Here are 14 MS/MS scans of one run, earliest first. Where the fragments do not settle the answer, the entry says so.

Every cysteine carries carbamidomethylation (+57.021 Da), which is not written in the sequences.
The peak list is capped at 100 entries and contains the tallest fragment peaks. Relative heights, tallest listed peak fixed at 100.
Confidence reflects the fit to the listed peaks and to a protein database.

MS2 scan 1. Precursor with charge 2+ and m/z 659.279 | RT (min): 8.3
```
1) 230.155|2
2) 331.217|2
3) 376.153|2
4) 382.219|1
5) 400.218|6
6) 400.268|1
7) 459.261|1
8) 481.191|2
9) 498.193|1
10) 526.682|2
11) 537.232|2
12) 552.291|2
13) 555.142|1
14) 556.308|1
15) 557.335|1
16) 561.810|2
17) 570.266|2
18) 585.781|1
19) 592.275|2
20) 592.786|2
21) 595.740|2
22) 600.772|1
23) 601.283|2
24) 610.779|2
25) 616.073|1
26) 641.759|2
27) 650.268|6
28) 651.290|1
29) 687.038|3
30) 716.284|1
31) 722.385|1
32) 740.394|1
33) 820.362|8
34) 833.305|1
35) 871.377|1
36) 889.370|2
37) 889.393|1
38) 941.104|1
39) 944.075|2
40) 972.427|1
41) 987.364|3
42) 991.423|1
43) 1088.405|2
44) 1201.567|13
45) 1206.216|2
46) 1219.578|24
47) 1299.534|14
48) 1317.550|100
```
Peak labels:
ion	m/z
y4	459.261
y5	556.308
y7	820.362
y9	1088.405
b4	498.193
b8	987.364
y7-H3PO4	722.385
b4-H3PO4	400.218
b8-H3PO4	889.370
b10-H3PO4^2	537.232
precursor-H2O^2	650.268
precursor	1317.550
Sequences that fit:
- KTST[Phospho]PS[Phospho]PQPSK [60%]
- KTS[Phospho]TPS[Phospho]PQPSK [25%]
Same sequence; the site is what is uncertain.
Precursor neutral mass: 1316.543 Da

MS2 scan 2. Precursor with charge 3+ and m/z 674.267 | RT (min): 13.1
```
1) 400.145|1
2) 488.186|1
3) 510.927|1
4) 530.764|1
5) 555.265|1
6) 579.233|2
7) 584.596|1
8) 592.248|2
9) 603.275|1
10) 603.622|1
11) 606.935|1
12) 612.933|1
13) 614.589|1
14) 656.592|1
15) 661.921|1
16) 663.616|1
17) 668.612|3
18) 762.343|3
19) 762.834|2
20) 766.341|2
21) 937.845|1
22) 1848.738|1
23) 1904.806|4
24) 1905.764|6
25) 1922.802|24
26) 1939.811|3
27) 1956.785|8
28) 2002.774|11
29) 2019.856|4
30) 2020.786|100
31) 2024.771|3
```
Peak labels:
ion	m/z
y8	766.341
y11^2	592.248
y14^2	762.343
y17	1848.738
y18	1905.764
b9^2	488.186
b18^2	937.845
b5-H3PO4	400.145
precursor	2020.786
Sequences that fit:
- DGSGT[Phospho]PSRHS[Phospho]LSGSSPGM[Oxidation]K [50%]
- DGS[Phospho]GTPSRHS[Phospho]LSGSSPGM[Oxidation]K [25%]
Same sequence; the site is what is uncertain.
Precursor neutral mass: 2019.779 Da

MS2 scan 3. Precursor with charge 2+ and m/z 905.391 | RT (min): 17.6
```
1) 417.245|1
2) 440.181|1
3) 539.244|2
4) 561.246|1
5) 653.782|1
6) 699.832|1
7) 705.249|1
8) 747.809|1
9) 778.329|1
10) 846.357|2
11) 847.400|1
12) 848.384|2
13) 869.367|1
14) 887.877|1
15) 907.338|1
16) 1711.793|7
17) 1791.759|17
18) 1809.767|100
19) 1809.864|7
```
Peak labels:
ion	m/z
y3	417.245
y11^2	653.782
y13^2	747.809
precursor	1809.767
Sequences that fit:
- ESVSTASDQPS[Phospho]HSLER [25%]
- ESVSTASDQPSHS[Phospho]LER [20%]
- ESVSTAS[Phospho]DQPSHSLER [10%]
Same sequence; the site is what is uncertain.
Precursor neutral mass: 1808.767 Da

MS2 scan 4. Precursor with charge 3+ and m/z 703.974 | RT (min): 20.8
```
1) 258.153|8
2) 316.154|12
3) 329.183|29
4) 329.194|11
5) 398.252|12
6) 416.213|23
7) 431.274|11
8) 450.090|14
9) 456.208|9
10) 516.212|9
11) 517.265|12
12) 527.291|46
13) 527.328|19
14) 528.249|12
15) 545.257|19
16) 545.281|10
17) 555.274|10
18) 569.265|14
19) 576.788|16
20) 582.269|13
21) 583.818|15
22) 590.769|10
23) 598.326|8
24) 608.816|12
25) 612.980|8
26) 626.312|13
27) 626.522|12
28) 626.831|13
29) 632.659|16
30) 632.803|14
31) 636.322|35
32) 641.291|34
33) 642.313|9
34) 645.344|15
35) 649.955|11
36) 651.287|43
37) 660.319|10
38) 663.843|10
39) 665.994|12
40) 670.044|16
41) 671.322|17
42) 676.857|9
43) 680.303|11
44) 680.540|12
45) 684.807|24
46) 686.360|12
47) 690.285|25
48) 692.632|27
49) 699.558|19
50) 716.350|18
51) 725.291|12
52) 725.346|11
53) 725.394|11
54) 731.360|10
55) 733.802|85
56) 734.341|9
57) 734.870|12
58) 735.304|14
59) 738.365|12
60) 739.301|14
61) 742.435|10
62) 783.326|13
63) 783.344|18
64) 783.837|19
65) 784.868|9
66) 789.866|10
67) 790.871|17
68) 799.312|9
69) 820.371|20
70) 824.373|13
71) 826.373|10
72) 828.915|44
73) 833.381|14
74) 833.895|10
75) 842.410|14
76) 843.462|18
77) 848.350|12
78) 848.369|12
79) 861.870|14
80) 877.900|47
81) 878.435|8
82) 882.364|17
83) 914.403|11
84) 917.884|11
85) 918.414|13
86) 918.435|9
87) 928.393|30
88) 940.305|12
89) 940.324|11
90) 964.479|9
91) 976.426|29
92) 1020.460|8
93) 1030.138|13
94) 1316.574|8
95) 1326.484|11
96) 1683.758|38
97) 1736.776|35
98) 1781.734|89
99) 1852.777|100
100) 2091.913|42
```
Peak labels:
ion	m/z
y5	527.291
y7	742.435
y8	843.462
y12^2	690.285
y13^2	733.802
y14^2	783.326
y16	1781.734
y17	1852.777
y18^2	976.426
y18^3	651.287
b4	329.183
b5	416.213
b6	545.257
b8	731.360
y7-NH3	725.394
y11-H3PO4^2	590.769
y12-H3PO4^2	641.291
y13-H3PO4^2	684.807
y13-NH3^2	725.291
y14-H3PO4^2	734.341
y16-H3PO4	1683.758
y16-H2O^2	882.364
y17-H3PO4^2	877.900
y17-H2O^2	917.884
b7-H2O	626.312
a6	517.265
precursor-H3PO4^3	671.322
internal SEV	316.154
Sequences that fit:
- ASVASEVSTT[Phospho]S[Phospho]STSKPPTGR [35%]
- ASVASEVSTT[Phospho]SS[Phospho]TSKPPTGR [25%]
- ASVASEVSTTS[Phospho]S[Phospho]TSKPPTGR [20%]
- ASVASEVST[Phospho]TS[Phospho]STSKPPTGR [5%]
Same sequence; the site is what is uncertain.
Precursor neutral mass: 2108.900 Da

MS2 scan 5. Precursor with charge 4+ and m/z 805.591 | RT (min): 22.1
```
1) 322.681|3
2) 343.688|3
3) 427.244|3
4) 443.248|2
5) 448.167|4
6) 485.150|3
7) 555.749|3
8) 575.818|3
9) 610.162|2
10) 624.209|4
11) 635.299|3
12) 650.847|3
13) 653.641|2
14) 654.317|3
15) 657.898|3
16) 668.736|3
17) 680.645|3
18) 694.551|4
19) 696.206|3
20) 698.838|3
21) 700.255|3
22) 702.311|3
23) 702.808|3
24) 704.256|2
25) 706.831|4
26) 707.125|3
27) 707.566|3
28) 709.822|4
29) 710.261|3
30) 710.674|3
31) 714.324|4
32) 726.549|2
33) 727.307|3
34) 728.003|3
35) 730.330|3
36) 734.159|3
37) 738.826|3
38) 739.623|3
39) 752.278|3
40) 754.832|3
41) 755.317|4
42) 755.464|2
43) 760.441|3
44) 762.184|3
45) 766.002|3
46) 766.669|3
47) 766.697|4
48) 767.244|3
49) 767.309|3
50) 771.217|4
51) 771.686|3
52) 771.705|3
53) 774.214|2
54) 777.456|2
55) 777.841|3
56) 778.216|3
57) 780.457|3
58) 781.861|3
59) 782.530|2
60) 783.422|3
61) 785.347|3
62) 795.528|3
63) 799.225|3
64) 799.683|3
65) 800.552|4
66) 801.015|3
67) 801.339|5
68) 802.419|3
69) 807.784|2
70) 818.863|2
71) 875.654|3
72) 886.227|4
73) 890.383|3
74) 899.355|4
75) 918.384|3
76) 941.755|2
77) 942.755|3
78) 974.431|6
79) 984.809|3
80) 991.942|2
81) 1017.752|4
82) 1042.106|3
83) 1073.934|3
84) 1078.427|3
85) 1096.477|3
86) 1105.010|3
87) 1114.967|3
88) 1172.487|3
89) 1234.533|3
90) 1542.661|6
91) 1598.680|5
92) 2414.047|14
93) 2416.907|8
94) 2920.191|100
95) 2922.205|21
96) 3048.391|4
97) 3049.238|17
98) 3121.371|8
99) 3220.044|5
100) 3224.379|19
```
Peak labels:
ion	m/z
y14^2	818.863
y27	2920.191
y28	3049.238
b7	654.317
y13-NH3^2	781.861
y16-NH3^2	918.384
y23-H3PO4^2	1234.533
b17-H3PO4	1542.661
precursor-NH3^4	801.339
Sequences that fit:
- VAEPGAEATS[Phospho]STGEESGS[Phospho]EHPPAVPMHNKR [10%]
- VAEPGAEATSSTGEES[Phospho]GS[Phospho]EHPPAVPMHNKR [10%]
- VAEPGAEATSS[Phospho]TGEESGS[Phospho]EHPPAVPMHNKR [10%]
- VAEPGAEAT[Phospho]SSTGEESGS[Phospho]EHPPAVPMHNKR [10%]
Same sequence; the site is what is uncertain.
Precursor neutral mass: 3218.335 Da

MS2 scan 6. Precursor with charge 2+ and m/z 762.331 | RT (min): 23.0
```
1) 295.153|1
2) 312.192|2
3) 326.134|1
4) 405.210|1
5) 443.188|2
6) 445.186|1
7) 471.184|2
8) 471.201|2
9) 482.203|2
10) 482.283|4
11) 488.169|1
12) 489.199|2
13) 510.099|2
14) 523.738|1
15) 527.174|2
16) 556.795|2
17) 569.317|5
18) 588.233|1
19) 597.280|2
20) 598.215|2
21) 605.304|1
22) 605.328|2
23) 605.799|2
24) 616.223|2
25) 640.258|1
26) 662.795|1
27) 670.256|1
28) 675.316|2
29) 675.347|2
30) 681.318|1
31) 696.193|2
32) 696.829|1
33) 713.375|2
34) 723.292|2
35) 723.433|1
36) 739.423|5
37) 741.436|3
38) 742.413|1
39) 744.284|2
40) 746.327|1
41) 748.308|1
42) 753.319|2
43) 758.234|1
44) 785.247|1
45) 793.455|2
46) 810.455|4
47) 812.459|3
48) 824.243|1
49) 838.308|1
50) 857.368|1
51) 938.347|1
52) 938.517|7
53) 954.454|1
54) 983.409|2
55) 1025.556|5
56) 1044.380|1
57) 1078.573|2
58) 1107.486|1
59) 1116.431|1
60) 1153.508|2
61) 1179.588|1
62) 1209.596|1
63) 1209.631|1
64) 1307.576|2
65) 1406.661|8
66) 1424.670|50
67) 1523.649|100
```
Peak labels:
ion	m/z
y4	482.283
y5	569.317
y7	739.423
y8	810.455
y10	938.517
y11	1025.556
y13	1307.576
b8	785.247
y2-NH3	295.153
y13-H3PO4	1209.596
y13-H3PO4^2	605.304
b5-H3PO4	488.169
b7-H3PO4	616.223
b7-H2O	696.193
b9-H3PO4	744.284
b9-H2O	824.243
b10-H3PO4	857.368
precursor-H2O^2	753.319
precursor	1523.649
Sequences that fit:
- SEDS[Phospho]SGAAGLSGLHR [50%]
- S[Phospho]EDSSGAAGLSGLHR [45%]
Same sequence; the site is what is uncertain.
Precursor neutral mass: 1522.647 Da

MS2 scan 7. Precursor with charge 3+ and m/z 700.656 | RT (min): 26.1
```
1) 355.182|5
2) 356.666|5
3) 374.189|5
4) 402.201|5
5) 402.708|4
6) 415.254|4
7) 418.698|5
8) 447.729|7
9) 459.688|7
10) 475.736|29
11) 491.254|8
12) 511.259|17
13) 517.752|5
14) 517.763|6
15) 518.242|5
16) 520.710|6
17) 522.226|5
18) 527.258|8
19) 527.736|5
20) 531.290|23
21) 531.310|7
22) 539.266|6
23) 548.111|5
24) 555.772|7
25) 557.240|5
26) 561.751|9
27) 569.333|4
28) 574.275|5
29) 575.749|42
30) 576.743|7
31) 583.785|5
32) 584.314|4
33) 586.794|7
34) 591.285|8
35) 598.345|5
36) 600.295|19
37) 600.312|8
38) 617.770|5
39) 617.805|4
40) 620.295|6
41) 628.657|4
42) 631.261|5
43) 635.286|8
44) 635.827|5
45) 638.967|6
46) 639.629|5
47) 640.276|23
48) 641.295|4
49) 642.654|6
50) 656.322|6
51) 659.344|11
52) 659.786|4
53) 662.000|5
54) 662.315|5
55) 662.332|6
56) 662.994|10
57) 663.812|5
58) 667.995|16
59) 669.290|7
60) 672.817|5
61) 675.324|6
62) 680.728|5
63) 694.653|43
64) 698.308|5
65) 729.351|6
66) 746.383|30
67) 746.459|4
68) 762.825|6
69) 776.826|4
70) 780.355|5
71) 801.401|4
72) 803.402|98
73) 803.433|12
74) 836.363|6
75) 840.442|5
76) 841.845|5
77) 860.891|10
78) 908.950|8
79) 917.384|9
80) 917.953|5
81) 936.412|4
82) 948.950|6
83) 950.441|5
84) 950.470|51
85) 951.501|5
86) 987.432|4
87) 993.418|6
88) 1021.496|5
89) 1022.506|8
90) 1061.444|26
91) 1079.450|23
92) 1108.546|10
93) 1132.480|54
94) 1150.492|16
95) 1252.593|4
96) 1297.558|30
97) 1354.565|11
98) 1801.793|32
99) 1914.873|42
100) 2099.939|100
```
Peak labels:
ion	m/z
y4	531.290
y5	659.344
y6	746.383
y7	803.402
y7^2	402.201
y8	950.470
y8^2	475.736
y9	1021.496
y9^2	511.259
y10	1108.546
y12	1252.593
y13^2	675.324
y16	1801.793
y17	1914.873
b5	584.314
b10	1079.450
b11	1150.492
b11^2	575.749
b12	1297.558
b13	1354.565
y6-NH3	729.351
y11-H2O^2	574.275
y12-H2O^2	617.805
y17-H3PO4^2	908.950
y17-H2O^2	948.950
b8-H2O	917.384
b8-NH3^2	459.688
b9-H3PO4^2	447.729
b10-H2O	1061.444
b11-H2O	1132.480
b12-H3PO4^2	600.295
b12-H2O^2	640.276
b13-NH3^2	669.290
b15-NH3^2	776.826
precursor-H3PO4^3	667.995
precursor-H2O^3	694.653
precursor	2099.939
Sequences that fit:
- GQLERS[Phospho]PSGSAFGSQENLR [98%]
Chemical formula: C83H135N28O34P; Monoisotopic mass: 2098.9433 Da; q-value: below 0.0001; Precursor neutral mass: 2098.946 Da; Residues whose order the peaks leave open: G1-Q2, E4-R5, S8-G9, E16-R19

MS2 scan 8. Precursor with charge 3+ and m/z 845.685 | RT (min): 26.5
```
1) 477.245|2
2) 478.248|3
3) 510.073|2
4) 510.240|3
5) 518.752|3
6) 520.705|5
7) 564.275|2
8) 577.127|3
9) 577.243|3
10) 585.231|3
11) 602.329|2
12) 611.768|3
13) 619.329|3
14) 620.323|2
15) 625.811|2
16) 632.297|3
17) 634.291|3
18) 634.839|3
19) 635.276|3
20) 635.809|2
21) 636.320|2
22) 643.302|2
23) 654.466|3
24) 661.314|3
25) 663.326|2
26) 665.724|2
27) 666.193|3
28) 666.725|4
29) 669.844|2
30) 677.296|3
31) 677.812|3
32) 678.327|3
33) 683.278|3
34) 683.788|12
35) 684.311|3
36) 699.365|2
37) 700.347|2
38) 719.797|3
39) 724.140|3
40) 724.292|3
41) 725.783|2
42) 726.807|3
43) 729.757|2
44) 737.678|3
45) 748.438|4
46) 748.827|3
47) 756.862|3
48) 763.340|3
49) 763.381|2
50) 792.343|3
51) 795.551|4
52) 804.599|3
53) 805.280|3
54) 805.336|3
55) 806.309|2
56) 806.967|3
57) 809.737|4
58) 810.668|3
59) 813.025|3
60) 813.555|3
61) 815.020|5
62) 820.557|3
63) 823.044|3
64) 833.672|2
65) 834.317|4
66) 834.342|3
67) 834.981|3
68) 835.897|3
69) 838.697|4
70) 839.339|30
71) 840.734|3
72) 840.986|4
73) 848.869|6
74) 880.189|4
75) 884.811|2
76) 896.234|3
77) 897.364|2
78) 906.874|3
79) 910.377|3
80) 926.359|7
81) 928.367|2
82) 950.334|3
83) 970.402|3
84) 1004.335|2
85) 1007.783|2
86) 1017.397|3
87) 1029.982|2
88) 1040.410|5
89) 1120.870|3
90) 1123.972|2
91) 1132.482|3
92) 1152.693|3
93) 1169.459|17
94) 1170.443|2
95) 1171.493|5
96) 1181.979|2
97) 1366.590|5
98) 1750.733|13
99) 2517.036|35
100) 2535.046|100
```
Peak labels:
ion	m/z
y4	477.245
y5	564.275
y6	724.292
y7	839.339
y8	926.359
y9	1040.410
y9^2	520.705
y10	1169.459
y10^2	585.231
y12^2	683.278
y13^2	726.807
y17	1750.733
b13	1366.590
b15^2	805.336
b16^2	848.869
y18-H3PO4^2	910.377
b11-NH3^2	577.243
b17-H2O^2	897.364
precursor-H3PO4^3	813.025
precursor	2535.046
Sequences that fit:
- KLDFNS[Phospho]PGGSSPVENSDCSTNSR [95%]
Chemical formula: C98H156N31O44PS; Monoisotopic mass: 2534.0381 Da; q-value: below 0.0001; Precursor neutral mass: 2534.033 Da; Residues whose order the peaks leave open: K1-S6, P7-S10, P12-V13, T20-R23

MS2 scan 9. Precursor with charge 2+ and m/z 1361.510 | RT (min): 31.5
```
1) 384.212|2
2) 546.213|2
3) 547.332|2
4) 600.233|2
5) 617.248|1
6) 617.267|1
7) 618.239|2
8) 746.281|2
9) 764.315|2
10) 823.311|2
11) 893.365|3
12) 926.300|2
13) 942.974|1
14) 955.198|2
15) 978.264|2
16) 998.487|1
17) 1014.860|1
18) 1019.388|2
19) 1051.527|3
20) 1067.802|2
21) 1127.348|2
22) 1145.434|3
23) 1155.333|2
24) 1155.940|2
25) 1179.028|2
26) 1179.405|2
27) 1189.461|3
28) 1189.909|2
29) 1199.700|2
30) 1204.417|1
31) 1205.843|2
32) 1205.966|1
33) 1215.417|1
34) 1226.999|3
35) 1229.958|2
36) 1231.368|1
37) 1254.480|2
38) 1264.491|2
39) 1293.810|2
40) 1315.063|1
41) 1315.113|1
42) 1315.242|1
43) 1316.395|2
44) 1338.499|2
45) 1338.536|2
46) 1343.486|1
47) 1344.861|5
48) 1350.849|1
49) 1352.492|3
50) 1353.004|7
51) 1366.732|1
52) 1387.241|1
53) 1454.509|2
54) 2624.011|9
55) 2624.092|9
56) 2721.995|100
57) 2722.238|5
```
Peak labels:
ion	m/z
y12	1454.509
b5	546.213
b6	617.248
b7	764.315
b8	893.365
precursor-H2O^2	1352.492
precursor-NH3^2	1353.004
Sequences that fit:
- ETDEAAFEPDYNES[Phospho]DSESNVS[Phospho]VK [10%]
- ETDEAAFEPDYNES[Phospho]DSES[Phospho]NVSVK [10%]
- ETDEAAFEPDYNESDS[Phospho]ESNVS[Phospho]VK [10%]
- ETDEAAFEPDYNESDSES[Phospho]NVS[Phospho]VK [10%]
Same sequence; the site is what is uncertain.
Precursor neutral mass: 2721.005 Da

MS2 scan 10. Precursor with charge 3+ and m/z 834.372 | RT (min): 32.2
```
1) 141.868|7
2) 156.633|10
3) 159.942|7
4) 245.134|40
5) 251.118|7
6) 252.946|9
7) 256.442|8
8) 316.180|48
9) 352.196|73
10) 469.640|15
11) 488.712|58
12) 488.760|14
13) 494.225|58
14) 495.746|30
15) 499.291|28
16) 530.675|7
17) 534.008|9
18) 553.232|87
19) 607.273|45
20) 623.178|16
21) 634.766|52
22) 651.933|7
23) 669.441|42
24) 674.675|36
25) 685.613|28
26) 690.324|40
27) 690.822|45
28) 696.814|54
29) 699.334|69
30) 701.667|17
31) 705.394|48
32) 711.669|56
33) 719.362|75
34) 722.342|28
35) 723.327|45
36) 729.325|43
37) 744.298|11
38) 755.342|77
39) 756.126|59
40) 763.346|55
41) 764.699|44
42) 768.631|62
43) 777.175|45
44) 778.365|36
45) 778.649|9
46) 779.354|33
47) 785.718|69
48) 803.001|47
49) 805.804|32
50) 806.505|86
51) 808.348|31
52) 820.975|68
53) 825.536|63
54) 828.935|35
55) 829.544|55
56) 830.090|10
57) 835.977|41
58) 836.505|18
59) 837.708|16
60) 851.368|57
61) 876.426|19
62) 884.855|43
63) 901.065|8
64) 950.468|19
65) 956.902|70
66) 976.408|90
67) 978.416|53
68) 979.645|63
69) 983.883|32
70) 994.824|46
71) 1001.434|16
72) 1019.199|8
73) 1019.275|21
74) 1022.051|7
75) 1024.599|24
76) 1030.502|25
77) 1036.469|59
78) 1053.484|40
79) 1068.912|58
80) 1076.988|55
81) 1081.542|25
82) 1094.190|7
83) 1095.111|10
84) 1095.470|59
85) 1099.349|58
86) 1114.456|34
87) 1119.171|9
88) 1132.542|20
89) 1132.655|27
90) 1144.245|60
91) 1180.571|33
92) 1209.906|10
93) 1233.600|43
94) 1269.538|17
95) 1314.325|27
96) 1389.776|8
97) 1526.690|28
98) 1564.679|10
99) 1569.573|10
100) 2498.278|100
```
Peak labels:
ion	m/z
y8	976.408
y8^2	488.712
y9^2	553.232
y10^2	634.766
b8	876.426
b10	1132.542
b11	1233.600
Sequences that fit:
- NTVFQQGTQQTYEPDS[Phospho]PPEVR [90%]
Chemical formula: C104H158N29O41P; Monoisotopic mass: 2500.0908 Da; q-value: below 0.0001; Precursor neutral mass: 2500.094 Da; Residues whose order the peaks leave open: N1-T8, P14-R21

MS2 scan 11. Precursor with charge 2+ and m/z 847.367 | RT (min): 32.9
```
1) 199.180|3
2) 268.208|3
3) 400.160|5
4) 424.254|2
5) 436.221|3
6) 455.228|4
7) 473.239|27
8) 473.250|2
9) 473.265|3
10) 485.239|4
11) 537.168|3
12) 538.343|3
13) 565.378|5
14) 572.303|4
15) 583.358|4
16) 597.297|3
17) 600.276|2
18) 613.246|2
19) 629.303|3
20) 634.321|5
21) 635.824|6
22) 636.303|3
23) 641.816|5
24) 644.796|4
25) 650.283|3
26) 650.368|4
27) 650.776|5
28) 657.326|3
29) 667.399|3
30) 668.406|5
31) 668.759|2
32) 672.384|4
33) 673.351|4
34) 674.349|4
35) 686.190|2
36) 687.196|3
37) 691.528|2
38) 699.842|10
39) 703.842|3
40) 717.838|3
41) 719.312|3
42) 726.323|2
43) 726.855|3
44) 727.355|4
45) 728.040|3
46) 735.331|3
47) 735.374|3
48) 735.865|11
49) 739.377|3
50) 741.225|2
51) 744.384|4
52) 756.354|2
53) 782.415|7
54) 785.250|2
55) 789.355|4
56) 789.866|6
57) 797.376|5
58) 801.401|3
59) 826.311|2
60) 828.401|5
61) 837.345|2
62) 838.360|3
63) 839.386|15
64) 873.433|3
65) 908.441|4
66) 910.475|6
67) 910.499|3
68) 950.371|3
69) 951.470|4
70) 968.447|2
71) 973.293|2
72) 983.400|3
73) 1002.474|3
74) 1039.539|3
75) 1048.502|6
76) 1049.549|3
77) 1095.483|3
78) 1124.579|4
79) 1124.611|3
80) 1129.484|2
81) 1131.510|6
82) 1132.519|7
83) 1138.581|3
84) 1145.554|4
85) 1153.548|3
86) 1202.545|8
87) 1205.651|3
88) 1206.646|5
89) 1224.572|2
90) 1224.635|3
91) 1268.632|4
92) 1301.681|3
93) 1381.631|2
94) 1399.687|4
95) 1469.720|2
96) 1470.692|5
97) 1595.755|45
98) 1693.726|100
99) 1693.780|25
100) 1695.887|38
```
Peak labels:
ion	m/z
y4	538.343
y5	667.399
y6	782.415
y7	910.475
y9	1138.581
y10^2	634.321
y11^2	699.842
y5-NH3	650.368
y11-NH3	1381.631
precursor-H2O^2	838.360
precursor	1693.726
Sequences that fit:
- S[Phospho]QMEEVQDELIHR [90%]
Chemical formula: C66H109N20O28PS; Monoisotopic mass: 1692.7179 Da; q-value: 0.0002; Precursor neutral mass: 1692.719 Da; Residues whose order the peaks leave open: S1-Q2, E5-V6, L10-R13

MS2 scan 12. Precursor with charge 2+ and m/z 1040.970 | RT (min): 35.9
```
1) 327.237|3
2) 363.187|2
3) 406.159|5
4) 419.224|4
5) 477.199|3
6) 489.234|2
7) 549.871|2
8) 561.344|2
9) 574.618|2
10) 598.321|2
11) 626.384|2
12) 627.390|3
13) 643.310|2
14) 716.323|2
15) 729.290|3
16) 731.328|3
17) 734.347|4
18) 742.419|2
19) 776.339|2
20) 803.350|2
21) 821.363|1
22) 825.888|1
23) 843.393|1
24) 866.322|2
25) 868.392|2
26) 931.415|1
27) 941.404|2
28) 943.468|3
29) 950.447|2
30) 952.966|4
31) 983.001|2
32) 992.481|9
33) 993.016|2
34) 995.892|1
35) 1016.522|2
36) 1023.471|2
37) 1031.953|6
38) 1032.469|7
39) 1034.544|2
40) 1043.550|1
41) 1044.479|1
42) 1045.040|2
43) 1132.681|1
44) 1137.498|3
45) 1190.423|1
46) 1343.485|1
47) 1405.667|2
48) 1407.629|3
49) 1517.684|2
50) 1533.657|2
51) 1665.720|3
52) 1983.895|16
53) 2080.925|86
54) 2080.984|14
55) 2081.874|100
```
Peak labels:
ion	m/z
y3	363.187
y7	843.393
y14	1533.657
b4	419.224
b7	734.347
b8	821.363
b11	1137.498
y10-H3PO4	1034.544
b7-H2O	716.323
b8-H2O	803.350
b9-H2O	931.415
precursor-H2O^2	1031.953
precursor-NH3^2	1032.469
precursor	2080.925
Sequences that fit:
- SLAFEEGSQSTTIS[Phospho]SLSEK [40%]
- SLAFEEGSQSTTISS[Phospho]LSEK [35%]
- SLAFEEGSQSTT[Phospho]ISSLSEK [5%]
Same sequence; the site is what is uncertain.
Precursor neutral mass: 2079.925 Da

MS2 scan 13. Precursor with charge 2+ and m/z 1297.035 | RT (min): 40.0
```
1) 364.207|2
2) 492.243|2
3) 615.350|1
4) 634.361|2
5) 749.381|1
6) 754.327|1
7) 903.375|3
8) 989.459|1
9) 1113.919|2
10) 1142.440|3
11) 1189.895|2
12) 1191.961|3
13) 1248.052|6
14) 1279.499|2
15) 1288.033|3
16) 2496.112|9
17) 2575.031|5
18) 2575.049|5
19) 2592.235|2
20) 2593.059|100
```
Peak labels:
ion	m/z
y4	492.243
y6	754.327
b6-H2O	615.350
precursor-H3PO4^2	1248.052
precursor-H2O^2	1288.033
precursor	2593.059
Sequences that fit:
- LVVGTYDSSNASDSEFS[Phospho]DFETSR [15%]
- LVVGTYDSSNASDS[Phospho]EFSDFETSR [15%]
- LVVGTYDSSNAS[Phospho]DSEFSDFETSR [10%]
- LVVGTYDS[Phospho]SNASDSEFSDFETSR [5%]
Same sequence; the site is what is uncertain.
Precursor neutral mass: 2592.055 Da

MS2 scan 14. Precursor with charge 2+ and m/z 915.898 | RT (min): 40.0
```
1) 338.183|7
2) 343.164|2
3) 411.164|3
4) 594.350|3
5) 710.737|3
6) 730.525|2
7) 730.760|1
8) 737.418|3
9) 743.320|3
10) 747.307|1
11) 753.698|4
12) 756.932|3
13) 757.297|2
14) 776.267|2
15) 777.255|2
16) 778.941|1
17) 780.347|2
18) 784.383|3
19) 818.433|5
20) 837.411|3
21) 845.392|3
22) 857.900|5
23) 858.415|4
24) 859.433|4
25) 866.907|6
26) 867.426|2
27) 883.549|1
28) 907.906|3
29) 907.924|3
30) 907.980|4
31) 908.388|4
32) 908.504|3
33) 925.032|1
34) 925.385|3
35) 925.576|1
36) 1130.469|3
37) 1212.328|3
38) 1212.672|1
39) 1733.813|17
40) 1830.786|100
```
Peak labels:
ion	m/z
y3	411.164
y6	776.267
y12^2	747.307
b3	338.183
b6	784.383
precursor-H3PO4^2	866.907
precursor	1830.786
Sequences that fit:
- SLHPWYGITPTS[Phospho]S[Phospho]PK [55%]
- SLHPWYGITPT[Phospho]SS[Phospho]PK [15%]
- SLHPWYGIT[Phospho]PTSS[Phospho]PK [15%]
Same sequence; the site is what is uncertain.
Precursor neutral mass: 1829.781 Da

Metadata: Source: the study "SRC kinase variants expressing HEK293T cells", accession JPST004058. The biological source of the sample is Homo sapiens. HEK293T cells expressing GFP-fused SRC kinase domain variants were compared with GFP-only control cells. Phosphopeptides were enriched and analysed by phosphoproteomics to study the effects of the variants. The sample: strain: HEK293T; material: cell lysate; extract: TiO2 phosphopeptide enrichment; genotype: GFP only (control). The proteins were cleaved with trypsin.